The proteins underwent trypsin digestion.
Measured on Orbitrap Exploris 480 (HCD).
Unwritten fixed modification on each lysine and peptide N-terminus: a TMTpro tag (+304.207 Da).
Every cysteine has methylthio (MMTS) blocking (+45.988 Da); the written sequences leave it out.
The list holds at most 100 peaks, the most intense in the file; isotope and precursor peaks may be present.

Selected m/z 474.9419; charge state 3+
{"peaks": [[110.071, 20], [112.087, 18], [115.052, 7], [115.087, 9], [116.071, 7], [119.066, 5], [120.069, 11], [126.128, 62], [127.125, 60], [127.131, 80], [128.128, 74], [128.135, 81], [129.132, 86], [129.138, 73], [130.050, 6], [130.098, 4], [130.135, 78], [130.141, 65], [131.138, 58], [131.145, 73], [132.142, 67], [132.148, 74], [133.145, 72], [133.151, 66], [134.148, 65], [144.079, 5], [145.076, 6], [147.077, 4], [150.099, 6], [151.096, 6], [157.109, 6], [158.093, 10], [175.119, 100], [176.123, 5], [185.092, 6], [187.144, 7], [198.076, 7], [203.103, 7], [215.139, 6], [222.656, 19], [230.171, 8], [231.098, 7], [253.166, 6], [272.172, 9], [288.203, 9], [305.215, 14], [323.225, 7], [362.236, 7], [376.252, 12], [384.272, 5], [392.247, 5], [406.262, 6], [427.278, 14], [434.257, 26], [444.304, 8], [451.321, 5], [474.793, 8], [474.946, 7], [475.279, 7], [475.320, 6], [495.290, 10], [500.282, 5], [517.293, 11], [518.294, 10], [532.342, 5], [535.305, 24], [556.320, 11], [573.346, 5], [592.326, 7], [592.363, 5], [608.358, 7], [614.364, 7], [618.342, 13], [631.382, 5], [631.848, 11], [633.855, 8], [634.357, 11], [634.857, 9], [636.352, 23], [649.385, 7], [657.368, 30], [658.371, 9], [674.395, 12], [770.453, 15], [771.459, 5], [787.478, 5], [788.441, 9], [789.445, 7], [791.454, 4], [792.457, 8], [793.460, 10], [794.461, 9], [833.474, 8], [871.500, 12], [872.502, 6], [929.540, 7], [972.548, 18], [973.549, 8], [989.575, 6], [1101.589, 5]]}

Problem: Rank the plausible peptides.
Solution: {"ETTLTELRR": "99%"}

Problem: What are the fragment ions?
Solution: 175.119 y1, 444.304 y3, 222.656 y3^2, 573.346 y4, 674.395 y5, 787.478 y6, 989.575 y8, 495.290 y8^2, 434.257 b1, 535.305 b2, 636.352 b3, 157.109 y1-18, 158.093 y1-17, 427.278 y3-17, 556.320 y4-17, 657.368 y5-17, 770.453 y6-17, 871.500 y7-17, 972.548 y8-17, 517.293 b2-18, 618.342 b3-18, 406.262 a1, 608.358 a3, 474.946 p^3, 185.092 int. TT-18, 187.144 int. TL-28, 203.103 int. TT, 215.139 int. TL, 231.098 int. TE, 500.282 int. TELR, 112.087 imm. R-17, 305.215 intact tag, 126.128 tag reporter, 127.125 tag reporter, 127.131 tag reporter, 128.128 tag reporter, 128.135 tag reporter, 129.132 tag reporter, 129.138 tag reporter, 130.135 tag reporter, 130.141 tag reporter, 131.138 tag reporter, 131.145 tag reporter, 132.142 tag reporter, 132.148 tag reporter, 133.145 tag reporter, 133.151 tag reporter, 134.148 tag reporter, 176.123 y1+i, 475.279 p^3+i, 658.371 y5-17+i, 771.459 y6-17+i, 872.502 y7-17+i, 973.549 y8-17+i

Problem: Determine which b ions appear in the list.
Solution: b1, b2 and b3.

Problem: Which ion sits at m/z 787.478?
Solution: mz=787.478; ion=y6; description=the last 6 residues (LTELRR), charge 1+

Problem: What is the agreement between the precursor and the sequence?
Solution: The expected m/z is 474.9460, making the error -8.7 ppm.